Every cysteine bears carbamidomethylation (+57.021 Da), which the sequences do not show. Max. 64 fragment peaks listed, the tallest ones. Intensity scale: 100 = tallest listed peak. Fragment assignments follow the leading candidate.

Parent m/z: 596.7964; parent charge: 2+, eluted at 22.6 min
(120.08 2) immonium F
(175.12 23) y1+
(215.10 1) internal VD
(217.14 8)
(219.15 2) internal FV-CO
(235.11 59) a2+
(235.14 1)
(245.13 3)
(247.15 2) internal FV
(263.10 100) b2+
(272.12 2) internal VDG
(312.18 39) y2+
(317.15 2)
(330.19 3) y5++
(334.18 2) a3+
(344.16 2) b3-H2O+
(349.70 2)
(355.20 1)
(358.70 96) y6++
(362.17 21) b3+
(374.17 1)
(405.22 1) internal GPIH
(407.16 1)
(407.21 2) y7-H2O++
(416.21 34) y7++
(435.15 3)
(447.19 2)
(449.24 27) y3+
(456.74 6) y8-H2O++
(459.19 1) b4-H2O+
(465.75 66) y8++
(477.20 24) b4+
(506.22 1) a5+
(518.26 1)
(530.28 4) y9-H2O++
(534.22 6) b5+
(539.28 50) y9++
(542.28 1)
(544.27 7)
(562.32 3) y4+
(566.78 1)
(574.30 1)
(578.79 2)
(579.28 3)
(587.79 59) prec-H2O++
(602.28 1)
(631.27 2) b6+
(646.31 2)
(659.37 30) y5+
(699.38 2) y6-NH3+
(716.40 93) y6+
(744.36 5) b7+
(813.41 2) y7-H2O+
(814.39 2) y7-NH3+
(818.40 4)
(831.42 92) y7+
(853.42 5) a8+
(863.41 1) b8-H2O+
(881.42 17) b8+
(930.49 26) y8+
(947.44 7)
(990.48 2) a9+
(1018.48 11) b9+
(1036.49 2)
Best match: DFVDGPIHHR [very high]
Calculated mass: 1191.5785 Da | Explained intensity: 94% | Backbone bonds with an ion: 9 of 9 | Measured neutral mass: 1191.578 Da | Residues whose order the peaks leave open: none
Likely also present: MIETAQVDER, charge 2, m/z 596.29; its peaks: 245.13 (b2+) | 374.17 (b3+) | 518.26 (y4+) | 646.31 (y5+) | 818.40 (y7+) | 947.44 (y8+)

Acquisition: Experimental condition: run type: standard. Fragmentation mode: HCD. No biological sample was used; the peptides were synthesised.